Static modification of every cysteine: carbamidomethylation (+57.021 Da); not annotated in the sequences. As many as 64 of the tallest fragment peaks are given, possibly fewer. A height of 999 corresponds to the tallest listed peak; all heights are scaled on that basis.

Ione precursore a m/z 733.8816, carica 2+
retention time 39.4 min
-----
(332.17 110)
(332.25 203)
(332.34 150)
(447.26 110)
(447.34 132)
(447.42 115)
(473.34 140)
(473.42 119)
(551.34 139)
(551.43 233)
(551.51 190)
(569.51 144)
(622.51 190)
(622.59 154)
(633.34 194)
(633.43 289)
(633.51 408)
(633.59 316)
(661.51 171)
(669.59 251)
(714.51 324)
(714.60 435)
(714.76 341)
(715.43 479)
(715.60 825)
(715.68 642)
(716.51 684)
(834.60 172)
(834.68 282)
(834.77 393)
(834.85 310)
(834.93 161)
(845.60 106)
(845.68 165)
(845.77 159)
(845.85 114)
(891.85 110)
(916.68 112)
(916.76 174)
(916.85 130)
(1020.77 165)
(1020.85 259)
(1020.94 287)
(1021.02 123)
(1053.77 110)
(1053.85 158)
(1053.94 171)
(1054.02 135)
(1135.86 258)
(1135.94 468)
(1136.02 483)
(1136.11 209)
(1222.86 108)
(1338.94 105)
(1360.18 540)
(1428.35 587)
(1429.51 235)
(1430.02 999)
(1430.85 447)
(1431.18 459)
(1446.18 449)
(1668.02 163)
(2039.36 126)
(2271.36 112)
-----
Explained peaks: 715.60 y8-17, 1136.02 b11, 633.51 y7, 834.77 b8, 1020.94 b10, 551.43 b5, 332.25 y4, 622.51 b6, 916.76 y10, 1053.94 y11, 845.68 y9, 447.34 y5, 891.85 b9, 1338.94 y14
Candidate peptides: {"KGDIHALVGEN(+0.98)GAGK": "possible, 50%"}
Neutral mass: 1465.749 Da

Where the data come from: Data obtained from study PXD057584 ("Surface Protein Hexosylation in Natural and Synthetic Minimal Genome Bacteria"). Organisms in this study: Mycoplasmoides genitalium G37 and Mycoplasma mycoides subsp. capri str. GM12. Conditions of this sample: strain: JCVI-Syn3A; material: membrane-enriched cell fraction; genotype: synthetic minimal genome; medium: SP4 medium with 3 mg/mL maltose; time: stationary phase; extract: trypsin/Lys-C digest, C18 cleanup. For digestion, trypsin was used. Spectrometer: LTQ Orbitrap Velos Pro. MS2 resolution: low (0.5 m/z tolerance).